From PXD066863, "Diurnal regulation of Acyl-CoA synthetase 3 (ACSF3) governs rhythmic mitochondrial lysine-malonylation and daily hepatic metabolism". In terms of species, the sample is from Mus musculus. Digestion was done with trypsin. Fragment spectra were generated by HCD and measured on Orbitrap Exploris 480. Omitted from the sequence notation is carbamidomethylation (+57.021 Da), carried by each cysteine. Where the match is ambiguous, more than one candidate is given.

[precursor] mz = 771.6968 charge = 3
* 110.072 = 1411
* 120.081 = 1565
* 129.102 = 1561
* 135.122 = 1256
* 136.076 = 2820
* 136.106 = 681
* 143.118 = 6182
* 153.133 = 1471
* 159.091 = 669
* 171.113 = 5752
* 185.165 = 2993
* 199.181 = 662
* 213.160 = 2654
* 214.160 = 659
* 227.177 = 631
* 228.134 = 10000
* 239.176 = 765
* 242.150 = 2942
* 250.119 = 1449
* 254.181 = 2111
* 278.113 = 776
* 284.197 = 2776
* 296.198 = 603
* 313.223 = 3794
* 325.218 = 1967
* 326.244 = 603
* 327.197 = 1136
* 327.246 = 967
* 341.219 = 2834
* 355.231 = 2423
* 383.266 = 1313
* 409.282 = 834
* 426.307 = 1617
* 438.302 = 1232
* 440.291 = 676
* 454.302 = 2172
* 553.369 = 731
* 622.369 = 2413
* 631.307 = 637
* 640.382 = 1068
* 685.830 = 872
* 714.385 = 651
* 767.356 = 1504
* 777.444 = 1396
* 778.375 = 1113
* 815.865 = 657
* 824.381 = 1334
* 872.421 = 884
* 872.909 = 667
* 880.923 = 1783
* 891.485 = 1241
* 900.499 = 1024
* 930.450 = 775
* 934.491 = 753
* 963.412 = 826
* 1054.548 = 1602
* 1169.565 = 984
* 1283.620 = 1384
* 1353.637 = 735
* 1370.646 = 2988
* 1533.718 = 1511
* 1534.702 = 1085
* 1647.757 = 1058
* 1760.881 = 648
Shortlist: {"WGEAGAEYVVESTGVFTTM(+15.99)EK(+6.02)": 0.60}
Explained peaks:
136.076  Imm-Y
120.081  Imm-F
153.133  y1
135.122  y1-H2O
778.375  y6
963.412  b9
136.106  y1-NH3
159.091  Imm-W
631.307  y5